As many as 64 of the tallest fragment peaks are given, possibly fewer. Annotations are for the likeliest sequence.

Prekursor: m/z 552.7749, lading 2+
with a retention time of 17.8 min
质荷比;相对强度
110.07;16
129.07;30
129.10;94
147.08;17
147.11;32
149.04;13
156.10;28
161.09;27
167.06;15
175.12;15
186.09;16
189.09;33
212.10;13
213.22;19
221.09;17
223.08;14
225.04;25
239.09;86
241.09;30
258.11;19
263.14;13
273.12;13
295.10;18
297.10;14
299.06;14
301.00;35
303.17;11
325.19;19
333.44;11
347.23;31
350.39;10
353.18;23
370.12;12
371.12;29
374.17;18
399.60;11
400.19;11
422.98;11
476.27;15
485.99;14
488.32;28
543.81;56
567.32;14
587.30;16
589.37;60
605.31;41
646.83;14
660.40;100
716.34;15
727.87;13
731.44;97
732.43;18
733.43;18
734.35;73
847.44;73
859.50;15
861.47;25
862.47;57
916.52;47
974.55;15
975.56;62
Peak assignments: 147.11 y1; 347.23 y2; 476.27 y3; 605.31 y4; 734.35 y5; 847.44 y6; 258.11 b2; 129.10 y1-H2O; 587.30 y4-H2O; 716.34 y5-H2O; 353.18 b3-H2O
ID: EQLEEEK[+72.0211]K
Match confidence: 90%
Molecular formula: C46H77N11O20; Precursor mass error: +0.6 ppm; Neutral mass: 1103.535 Da; Order not shown by the fragments: E1-Q2

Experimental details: This sample is of Frankliniella sp. BIOUG14947-G11 origin. Sample details: material: whole insect; extract: anti-lactyllysine immunoaffinity enrichment. enzyme=trypsin. Instrument: Q Exactive HF, HCD.